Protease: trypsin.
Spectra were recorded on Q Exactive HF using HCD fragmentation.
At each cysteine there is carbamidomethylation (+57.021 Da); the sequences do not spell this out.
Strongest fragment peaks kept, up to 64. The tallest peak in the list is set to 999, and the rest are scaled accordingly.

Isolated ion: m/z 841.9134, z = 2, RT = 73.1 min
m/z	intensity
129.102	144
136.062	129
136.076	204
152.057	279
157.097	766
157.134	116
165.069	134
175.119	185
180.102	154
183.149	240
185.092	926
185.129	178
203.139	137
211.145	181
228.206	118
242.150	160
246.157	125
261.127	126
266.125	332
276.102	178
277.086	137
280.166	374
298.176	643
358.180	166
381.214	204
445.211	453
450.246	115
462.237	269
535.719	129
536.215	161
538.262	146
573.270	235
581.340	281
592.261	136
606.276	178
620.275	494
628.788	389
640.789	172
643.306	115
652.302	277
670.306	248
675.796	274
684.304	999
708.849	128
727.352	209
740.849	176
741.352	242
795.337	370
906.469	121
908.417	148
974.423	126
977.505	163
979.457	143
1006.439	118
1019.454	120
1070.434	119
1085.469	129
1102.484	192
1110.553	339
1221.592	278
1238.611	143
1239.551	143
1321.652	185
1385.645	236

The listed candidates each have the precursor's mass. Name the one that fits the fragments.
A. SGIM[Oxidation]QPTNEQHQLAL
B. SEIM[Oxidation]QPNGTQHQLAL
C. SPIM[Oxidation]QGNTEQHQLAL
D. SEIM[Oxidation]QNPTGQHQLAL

Choice C, SPIM[Oxidation]QGNTEQHQLAL.

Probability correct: 95%
What each peak is: [(684.304, "b12²⁺"), (185.092, "b2"), (157.097, "a2"), (298.176, "b3"), (620.275, "b11²⁺"), (445.211, "b4"), (280.166, "b3-H2O"), (1110.553, "y10"), (266.125, "int. QH"), (581.340, "y5"), (1221.592, "y11-NH3"), (675.796, "b12-NH3²⁺"), (741.352, "y13-NH3²⁺"), (183.149, "int. PI-CO"), (1385.645, "y12"), (573.270, "b5"), (381.214, "b4-CH4SO"), (1102.484, "b10"), (1321.652, "y12-CH4SO"), (211.145, "int. PI"), (276.102, "int. M[Oxidation]Q"), (185.129, "y2-H2O"), (740.849, "b13²⁺"), (358.180, "int. PIM[Oxidation]"), (242.150, "int. QL"), (1238.611, "y11"), (1239.551, "b11"), (203.139, "y2"), (974.423, "b9"), (261.127, "int. IM[Oxidation]"), (450.246, "int. HQLA")]